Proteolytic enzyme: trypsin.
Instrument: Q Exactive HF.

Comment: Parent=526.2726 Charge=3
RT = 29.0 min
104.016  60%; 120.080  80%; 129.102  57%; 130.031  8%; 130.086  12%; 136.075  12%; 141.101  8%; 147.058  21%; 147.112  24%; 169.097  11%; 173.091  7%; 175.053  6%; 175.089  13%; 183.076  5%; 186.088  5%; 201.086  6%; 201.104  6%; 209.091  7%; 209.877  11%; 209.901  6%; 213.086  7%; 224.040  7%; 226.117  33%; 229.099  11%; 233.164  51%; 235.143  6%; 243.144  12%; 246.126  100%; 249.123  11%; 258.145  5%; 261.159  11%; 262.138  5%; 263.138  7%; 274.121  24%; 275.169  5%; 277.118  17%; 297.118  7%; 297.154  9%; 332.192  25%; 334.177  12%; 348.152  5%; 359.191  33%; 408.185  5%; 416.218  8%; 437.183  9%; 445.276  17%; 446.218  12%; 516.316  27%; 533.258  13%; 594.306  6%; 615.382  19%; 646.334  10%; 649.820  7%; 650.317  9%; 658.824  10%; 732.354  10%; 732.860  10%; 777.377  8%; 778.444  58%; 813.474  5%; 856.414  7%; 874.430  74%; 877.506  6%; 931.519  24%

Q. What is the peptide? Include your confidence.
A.
* IFEANKPMLSSPDK (prob. 0.99)

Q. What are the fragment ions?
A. {"imm. F": 120.080, "y1-H2O": 129.102, "y1-NH3": 130.086, "y1": 147.112, "a2": 233.164, "b2-H2O": 243.144, "b2": 261.159, "y2": 262.138, "int. FEA": 348.152, "y3": 359.191, "y4": 446.218, "y5": 533.258, "y11++": 594.306, "y6": 646.334, "b12-NH3++": 649.820, "y12-NH3++": 650.317, "y12++": 658.824, "y13++": 732.354, "y13++ 13C": 732.860, "y7": 777.377, "y8-H2O": 856.414, "y8": 874.430}

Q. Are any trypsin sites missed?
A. None present.

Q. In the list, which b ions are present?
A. b2.